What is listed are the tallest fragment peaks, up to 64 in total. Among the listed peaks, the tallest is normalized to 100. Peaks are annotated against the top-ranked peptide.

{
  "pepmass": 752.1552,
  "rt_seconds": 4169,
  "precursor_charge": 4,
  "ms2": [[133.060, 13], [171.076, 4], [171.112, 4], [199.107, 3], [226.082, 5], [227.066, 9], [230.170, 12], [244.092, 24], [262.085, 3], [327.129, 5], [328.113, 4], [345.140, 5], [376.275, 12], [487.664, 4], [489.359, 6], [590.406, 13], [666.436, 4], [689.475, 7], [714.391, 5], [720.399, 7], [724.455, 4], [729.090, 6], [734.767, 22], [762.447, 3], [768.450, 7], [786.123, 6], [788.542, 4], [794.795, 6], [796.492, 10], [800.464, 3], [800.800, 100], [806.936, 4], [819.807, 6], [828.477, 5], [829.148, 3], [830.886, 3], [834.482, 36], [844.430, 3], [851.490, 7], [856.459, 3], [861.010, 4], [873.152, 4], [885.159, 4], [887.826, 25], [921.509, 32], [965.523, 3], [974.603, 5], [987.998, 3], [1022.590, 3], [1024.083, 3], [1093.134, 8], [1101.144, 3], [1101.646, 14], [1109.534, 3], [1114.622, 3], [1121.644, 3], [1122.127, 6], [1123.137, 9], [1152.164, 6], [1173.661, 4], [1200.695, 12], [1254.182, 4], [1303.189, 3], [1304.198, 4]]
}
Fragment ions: 376.275 y1 | 489.359 y2 | 590.406 y3 | 689.475 y4 | 788.542 y5 | 974.603 y7 | 666.436 y8^2+ | 796.492 y10^2+ | 861.010 y11^2+ | 1101.646 y15^2+ | 734.767 y15^3+ | 1152.164 y16^2+ | 768.450 y16^3+ | 1200.695 y17^2+ | 800.800 y17^3+ | 834.482 y18^3+ | 887.826 y19^3+ | 921.509 y20^3+ | 244.092 b2 | 345.140 b3 | 1109.534 b17^2+ | 1093.134 y15-17^2+ | 226.082 b2-18 | 227.066 b2-17 | 327.129 b3-18 | 328.113 b3-17 | 171.112 internal TP-28 | 199.107 internal TP | 262.085 internal TC[Carbamidomethyl] | 230.170 tag ion
Proposed sequence: DQTC[Carbamidomethyl]TPTPVEREPYK[TMT6plex]GEVVTLK[TMT6plex]
Probability: 99%
Modified residues: carbamidomethylation on C4, a TMT 6/10/11-plex tag on K15 and a TMT 6/10/11-plex tag on K22
Molecular formula: C126[13C]8H219N31[15N]2O42S
Monoisotopic mass: 3004.5945 Da
Error: -0.9 ppm
Backbone bonds with an ion: 15 of 21
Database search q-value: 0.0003
Measured neutral mass: 3004.592 Da

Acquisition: Species of origin: Felis catus. The peptides come from proteins digested with trypsin. Source instrument: Orbitrap Fusion Lumos.